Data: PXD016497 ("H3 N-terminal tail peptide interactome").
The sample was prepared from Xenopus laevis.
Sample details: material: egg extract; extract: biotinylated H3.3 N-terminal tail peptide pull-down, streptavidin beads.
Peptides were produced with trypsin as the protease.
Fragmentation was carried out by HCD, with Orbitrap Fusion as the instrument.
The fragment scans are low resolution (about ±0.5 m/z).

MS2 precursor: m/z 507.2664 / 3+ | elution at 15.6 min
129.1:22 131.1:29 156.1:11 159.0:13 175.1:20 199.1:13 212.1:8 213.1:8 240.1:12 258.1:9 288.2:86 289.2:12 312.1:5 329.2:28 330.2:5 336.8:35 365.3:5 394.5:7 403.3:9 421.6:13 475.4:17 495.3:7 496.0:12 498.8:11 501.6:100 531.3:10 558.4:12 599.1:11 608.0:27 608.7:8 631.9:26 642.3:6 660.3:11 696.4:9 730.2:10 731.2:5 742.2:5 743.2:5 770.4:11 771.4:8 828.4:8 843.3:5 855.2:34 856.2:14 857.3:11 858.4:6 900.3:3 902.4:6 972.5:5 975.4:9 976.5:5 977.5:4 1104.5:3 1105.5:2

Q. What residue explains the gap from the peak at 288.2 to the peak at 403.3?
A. The residue matching the gap of 115.1 is aspartate (D), residue mass 115.0.

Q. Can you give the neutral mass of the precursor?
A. 1518.777 Da, where the mass equals 3 times (m/z − 1.00728).

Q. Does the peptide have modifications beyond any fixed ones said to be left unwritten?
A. No.

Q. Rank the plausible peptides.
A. {"QEFGREIEKDIR": "high, 99%"}

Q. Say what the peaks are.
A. {"175.1": "y1", "288.2": "y2", "403.3": "y3", "531.3": "y4", "660.3": "y5", "902.4": "y7", "558.4": "y9++", "631.9": "y10++", "696.4": "y11++", "258.1": "b2", "495.3": "b8++", "642.3": "y5-H2O", "240.1": "b2-H2O", "365.3": "b6-H2O++", "843.3": "b7-NH3", "972.5": "b8-NH3", "608.0": "b10-H2O++", "421.6": "b7-H2O++ or y10+++", "501.6": "p-H2O+++"}

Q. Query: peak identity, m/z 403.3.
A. For m/z 403.3, the assignment is y3: the last 3 residues (DIR), charge 1+.

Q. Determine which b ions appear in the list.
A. b2 and b8.